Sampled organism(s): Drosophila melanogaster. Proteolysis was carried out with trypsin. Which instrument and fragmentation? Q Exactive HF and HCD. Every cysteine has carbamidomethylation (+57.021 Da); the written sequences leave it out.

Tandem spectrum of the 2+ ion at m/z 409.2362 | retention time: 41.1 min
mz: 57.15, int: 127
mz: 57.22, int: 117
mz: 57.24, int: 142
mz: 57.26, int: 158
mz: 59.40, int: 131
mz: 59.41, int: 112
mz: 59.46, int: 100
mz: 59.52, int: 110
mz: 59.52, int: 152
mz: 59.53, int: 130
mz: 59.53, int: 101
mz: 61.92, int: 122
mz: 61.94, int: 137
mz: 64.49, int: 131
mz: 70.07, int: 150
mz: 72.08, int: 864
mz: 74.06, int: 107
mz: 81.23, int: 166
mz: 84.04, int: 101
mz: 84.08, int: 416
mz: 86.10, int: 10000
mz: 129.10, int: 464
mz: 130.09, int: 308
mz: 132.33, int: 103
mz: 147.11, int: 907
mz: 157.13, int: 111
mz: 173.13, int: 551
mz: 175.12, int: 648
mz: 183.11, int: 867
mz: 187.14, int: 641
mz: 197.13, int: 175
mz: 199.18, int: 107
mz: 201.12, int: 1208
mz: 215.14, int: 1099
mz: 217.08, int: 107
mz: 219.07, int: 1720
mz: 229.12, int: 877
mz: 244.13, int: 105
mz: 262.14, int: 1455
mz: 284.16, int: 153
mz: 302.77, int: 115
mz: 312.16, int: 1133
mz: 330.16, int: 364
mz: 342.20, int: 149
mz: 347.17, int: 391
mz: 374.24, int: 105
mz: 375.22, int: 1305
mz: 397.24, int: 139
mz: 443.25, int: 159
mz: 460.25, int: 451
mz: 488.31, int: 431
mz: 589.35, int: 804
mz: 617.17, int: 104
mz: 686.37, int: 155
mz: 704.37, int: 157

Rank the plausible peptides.
1. LDTLLDK | secure, 99%

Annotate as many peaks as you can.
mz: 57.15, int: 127 [?]
mz: 57.22, int: 117 [?]
mz: 57.24, int: 142 [?]
mz: 57.26, int: 158 [?]
mz: 59.40, int: 131 [?]
mz: 59.41, int: 112 [?]
mz: 59.46, int: 100 [?]
mz: 59.52, int: 110 [?]
mz: 59.52, int: 152 [?]
mz: 59.53, int: 130 [?]
mz: 59.53, int: 101 [?]
mz: 61.92, int: 122 [?]
mz: 61.94, int: 137 [?]
mz: 64.49, int: 131 [?]
mz: 70.07, int: 150 [?]
mz: 72.08, int: 864 [?]
mz: 74.06, int: 107 [imm. T]
mz: 81.23, int: 166 [?]
mz: 84.04, int: 101 [?]
mz: 84.08, int: 416 [imm. K-NH3]
mz: 86.10, int: 10000 [imm. L/I]
mz: 129.10, int: 464 [y1-H2O]
mz: 130.09, int: 308 [y1-NH3]
mz: 132.33, int: 103 [?]
mz: 147.11, int: 907 [y1]
mz: 157.13, int: 111 [?]
mz: 173.13, int: 551 [?]
mz: 175.12, int: 648 [?]
mz: 183.11, int: 867 [?]
mz: 187.14, int: 641 [internal TL-CO]
mz: 197.13, int: 175 [internal TL-H2O]
mz: 199.18, int: 107 [?]
mz: 201.12, int: 1208 [a2]
mz: 215.14, int: 1099 [internal TL]
mz: 217.08, int: 107 [internal DT]
mz: 219.07, int: 1720 [?]
mz: 229.12, int: 877 [b2]
mz: 244.13, int: 105 [y2-H2O]
mz: 262.14, int: 1455 [y2]
mz: 284.16, int: 153 [?]
mz: 302.77, int: 115 [?]
mz: 312.16, int: 1133 [b3-H2O]
mz: 330.16, int: 364 [b3]
mz: 342.20, int: 149 [internal LLD]
mz: 347.17, int: 391 [?]
mz: 374.24, int: 105 [?]
mz: 375.22, int: 1305 [y3]
mz: 397.24, int: 139 [?]
mz: 443.25, int: 159 [b4]
mz: 460.25, int: 451 [?]
mz: 488.31, int: 431 [y4]
mz: 589.35, int: 804 [y5]
mz: 617.17, int: 104 [?]
mz: 686.37, int: 155 [y6-H2O]
mz: 704.37, int: 157 [?]

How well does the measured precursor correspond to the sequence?
The expected m/z is 409.2369, making the error -1.8 ppm.

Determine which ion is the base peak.
The ion observed at m/z 86.10 is imm. L/I. It represents the immonium ion of leucine or isoleucine.